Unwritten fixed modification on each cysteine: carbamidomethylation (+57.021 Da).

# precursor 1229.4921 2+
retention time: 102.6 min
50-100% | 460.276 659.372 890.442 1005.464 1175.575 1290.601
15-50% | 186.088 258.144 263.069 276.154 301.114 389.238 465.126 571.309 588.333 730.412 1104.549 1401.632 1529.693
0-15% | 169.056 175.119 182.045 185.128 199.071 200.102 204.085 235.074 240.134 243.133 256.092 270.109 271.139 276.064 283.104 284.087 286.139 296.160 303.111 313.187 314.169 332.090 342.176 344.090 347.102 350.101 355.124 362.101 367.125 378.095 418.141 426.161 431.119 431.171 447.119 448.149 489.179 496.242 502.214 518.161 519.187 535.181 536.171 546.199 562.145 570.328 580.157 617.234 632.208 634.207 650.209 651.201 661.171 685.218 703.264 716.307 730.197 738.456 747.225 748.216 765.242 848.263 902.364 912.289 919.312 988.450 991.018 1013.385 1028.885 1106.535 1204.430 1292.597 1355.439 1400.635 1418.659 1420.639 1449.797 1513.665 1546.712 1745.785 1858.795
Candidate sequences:
1. NADM[Oxidation]SDDM[Oxidation]QQDAVDCAAQALEK: 99%
Molecular formula: C94H152N28O43S3
Monoisotopic mass: 2456.9730 Da
Error: -1.4 ppm
Matched intensity: 81%
Bonds covered: 19 of 21
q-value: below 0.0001
Precursor neutral mass: 2456.970 Da
Order not fixed by the main ion series: N1-A2, E21-K22
Fragment matches: 1005.464 (y9+) | 460.276 (y4+) | 659.372 (y6+) | 1290.601 (y12+) | 890.442 (y8+) | 1175.575 (y11+) | 588.333 (y5+) | 389.238 (y3+) | 1104.549 (y10+) | 571.309 (y5-NH3+) | 276.154 (y2+) | 258.144 (y2-H2O+) | 186.088 (b2+) | 730.412 (y7+) | 1401.632 (y13-NH3+) | 301.114 (b3+) | 263.069 (internal DM[Oxidation]) | 465.126 (internal DM[Oxidation]SD) | 1529.693 (y14-NH3+) | 448.149 (b4+) | 271.139 (internal AAQ) | 1418.659 (y13+) | 418.141 (internal DCAA) | 347.102 (internal DCA) | 570.328 (y5-H2O+) | 200.102 (internal AQ) | 650.209 (b6+) | 350.101 (internal DM[Oxidation]S) | 276.064 (internal DC) | 283.104 (b3-H2O+) | 243.133 (internal LE) | 342.176 (internal AAQA) | 988.450 (y9-NH3+) | 1546.712 (y14+) | 235.074 (internal M[Oxidation]S) | 765.242 (b7+) | 284.087 (b3-NH3+) | 303.111 (internal CAA) | 748.216 (b7-NH3+) | 431.171 (internal CAAQ) | 185.128 (internal AL) | 747.225 (b7-H2O+) | 535.181 (b5+) | 632.208 (b6-H2O+) | 286.139 (internal DAV) | 332.090 (internal DM[Oxidation]S-H2O) | 431.119 (b4-NH3+) | 518.161 (b5-NH3+) | 314.169 (internal ALE) | 1400.635 (y13-H2O+) | 378.095 (internal DDM[Oxidation]) | 296.160 (internal ALE-H2O) | 313.187 (internal QAL) | 519.187 (internal DM[Oxidation]QQ)

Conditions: The sample was sourced from Schistosoma mansoni. Conditions of this sample: material: male posterior third (back end); time: adult, 45 days after mouse infection; sex: male. Digest: trypsin.